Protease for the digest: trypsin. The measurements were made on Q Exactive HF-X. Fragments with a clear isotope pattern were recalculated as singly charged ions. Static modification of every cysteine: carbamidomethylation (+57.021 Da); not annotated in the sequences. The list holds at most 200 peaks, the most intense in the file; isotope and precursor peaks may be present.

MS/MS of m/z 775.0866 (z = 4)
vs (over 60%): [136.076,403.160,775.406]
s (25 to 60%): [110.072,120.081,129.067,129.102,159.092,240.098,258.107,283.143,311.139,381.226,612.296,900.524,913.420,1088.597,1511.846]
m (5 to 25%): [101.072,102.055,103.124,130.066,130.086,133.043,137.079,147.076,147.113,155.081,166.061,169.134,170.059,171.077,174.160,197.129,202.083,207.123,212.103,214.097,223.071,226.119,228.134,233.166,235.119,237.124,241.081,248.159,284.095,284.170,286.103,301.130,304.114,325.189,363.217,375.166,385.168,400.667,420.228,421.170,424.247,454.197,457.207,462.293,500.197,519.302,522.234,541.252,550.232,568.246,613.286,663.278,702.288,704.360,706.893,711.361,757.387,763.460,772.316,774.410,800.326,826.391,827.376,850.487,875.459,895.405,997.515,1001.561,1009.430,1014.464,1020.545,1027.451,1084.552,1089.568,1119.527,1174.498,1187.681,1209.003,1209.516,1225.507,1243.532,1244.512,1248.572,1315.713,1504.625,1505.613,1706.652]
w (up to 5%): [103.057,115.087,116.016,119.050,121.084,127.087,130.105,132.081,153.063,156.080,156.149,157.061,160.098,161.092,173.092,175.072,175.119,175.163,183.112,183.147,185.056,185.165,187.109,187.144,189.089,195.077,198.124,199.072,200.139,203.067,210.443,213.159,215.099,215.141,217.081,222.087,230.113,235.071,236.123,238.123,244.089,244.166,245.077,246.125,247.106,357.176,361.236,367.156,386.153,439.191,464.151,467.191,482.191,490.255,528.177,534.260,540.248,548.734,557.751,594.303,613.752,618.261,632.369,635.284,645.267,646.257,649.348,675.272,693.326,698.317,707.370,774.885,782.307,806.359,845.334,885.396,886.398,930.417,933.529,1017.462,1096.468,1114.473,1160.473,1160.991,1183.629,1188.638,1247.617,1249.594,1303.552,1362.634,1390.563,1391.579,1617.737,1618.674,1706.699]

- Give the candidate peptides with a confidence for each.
  EQYFIPGTEDYHLNSECTSDVACPHK
Conf.: 0.99
Close rivals: -

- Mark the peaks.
  Q immonium (101.072), a1 (102.055), H immonium (110.072), F immonium (120.081), F immonium iso1 (121.084), int. PG-CO (127.087), y1-H2O (129.102), y1-NH3 (130.086), y1-H2O iso1 (130.105), C(cam) immonium (133.043), Y immonium (136.076), Y immonium iso1 (137.079), y1 (147.113), int. PG (155.081), int. TS-CO (161.092), int. TS-H2O (171.077), int. SD-CO (175.072), int. SD-H2O (185.056), int. TS (189.089), int. SE-H2O (199.072), int. LN-CO (200.139), int. NS (202.083), int. SD (203.067), int. PH-CO (207.123), int. SE (217.081), int. LN (228.134), a2 (230.113), int. PH (235.119), int. PH iso1 (236.123), b2-H2O (240.098), b2-NH3 (241.081), int. ED (245.077), b2 (258.107), int. YF-CO (283.143), y2 (284.170), int. TSD-H2O (286.103), int. YH (301.130), int. TSD (304.114), int. YF (311.139), y3-H2O (363.217), y3 (381.226), b3-H2O (403.160), b3 (421.170), y8++ (457.207), int. PGTED (500.197), a4 (540.248), y4 (541.252), b4-H2O (550.232), b4 (568.246), y5 (612.296), y6 (711.361), y7 (826.391), y8-H2O (895.405), y8 (913.420), y9 (1014.464), y20++ (1160.473), y10 (1174.498), y21++ (1209.003), b21++ (1243.532), y11 (1303.552), y12 (1390.563), y13 (1504.625)

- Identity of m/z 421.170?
  The ion b3 gives the peak at m/z 421.170; it corresponds to the first 3 residues (EQY), charge 1+.

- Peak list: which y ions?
  y1, y2, y3, y4, y5, y6, y7, y8, y9, y10, y11, y12, y13, y20 and y21.

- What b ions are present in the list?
  b2, b3, b4 and b21.

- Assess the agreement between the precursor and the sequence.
  The m/z should be 775.0880 in theory, so the error is -1.8 ppm.